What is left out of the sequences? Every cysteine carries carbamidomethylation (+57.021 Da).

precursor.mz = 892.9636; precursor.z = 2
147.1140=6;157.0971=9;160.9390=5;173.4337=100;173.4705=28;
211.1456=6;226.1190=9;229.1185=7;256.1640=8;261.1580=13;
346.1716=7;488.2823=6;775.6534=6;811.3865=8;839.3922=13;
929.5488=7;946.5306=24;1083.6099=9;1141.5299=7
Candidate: GVVETSEHPFTLNLNK - 0.90
Precursor error: +1.2 ppm
Backbone bonds with an ion: 7 of 15
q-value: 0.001
Protein match: Metal-dependent carboxypeptidase (taq, D5RE17)
Residues: 224-239
Neutral mass: 1783.913 Da
Residues whose order the peaks leave open: G1-V2, E4-E7, P9-L12, N13-L14
Fragment annotation: 147.11 [y1], 157.10 [b2], 256.16 [b3], 261.16 [y2], 488.28 [y4], 811.39 [b15-NH3 2+], 839.39 [b8], 946.53 [y8], 1083.61 [y9]

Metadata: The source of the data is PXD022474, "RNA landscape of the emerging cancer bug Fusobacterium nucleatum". This one is from Fusobacterium nucleatum subsp. nucleatum ATCC 23726. The study maps the RNA landscape of Fusobacterium nucleatum and tests the regulatory sRNA FoxI by proteomics. Total protein or outer membrane fractions were analysed from bacteria carrying an empty vector, a FoxI overexpression plasmid, or a plasmid expressing the mutant FoxI-3C, with a gel region of interest analysed. Conditions of this sample: strain: ATCC 23726. The digest was prepared with trypsin. Spectra from Orbitrap Fusion, fragmentation method HCD.